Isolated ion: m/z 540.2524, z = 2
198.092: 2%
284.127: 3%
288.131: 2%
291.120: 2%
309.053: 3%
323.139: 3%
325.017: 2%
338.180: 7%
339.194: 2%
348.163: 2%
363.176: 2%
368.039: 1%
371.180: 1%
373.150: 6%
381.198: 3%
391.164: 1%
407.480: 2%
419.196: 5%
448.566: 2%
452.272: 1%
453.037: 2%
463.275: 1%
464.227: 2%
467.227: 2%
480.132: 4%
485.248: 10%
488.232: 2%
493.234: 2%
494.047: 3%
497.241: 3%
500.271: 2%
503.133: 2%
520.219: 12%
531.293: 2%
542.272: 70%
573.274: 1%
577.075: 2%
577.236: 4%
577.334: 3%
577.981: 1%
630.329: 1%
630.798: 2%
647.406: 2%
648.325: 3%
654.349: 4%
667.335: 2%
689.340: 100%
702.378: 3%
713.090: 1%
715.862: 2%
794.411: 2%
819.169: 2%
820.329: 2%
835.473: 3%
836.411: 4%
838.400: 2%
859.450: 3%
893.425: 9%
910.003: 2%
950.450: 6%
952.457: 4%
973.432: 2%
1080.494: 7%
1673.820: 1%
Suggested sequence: EGGFFGFYR 99%
Elemental formula: C53H66N12O13 | Error: +2.8 ppm | Explained intensity: 66% | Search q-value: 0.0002 | Species: Homo sapiens | Measured neutral mass: 1078.490 Da
Assignments: y2 at 338.180, b4-H2O at 373.150, b4 at 391.164, y3 at 485.248, b5-H2O at 520.219, y4 at 542.272, b6-H2O at 577.236, y5 at 689.340, y6 at 836.411, y7 at 893.425, y8 at 950.450

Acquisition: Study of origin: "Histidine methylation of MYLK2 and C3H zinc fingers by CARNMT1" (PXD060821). Species listed for the study: Caenorhabditis elegans and Homo sapiens. Experimental condition: strain: Flp-In T-REx 293 (HEK293-derived). The protease used was trypsin. Tandem mass spectra were obtained on timsTOF Pro.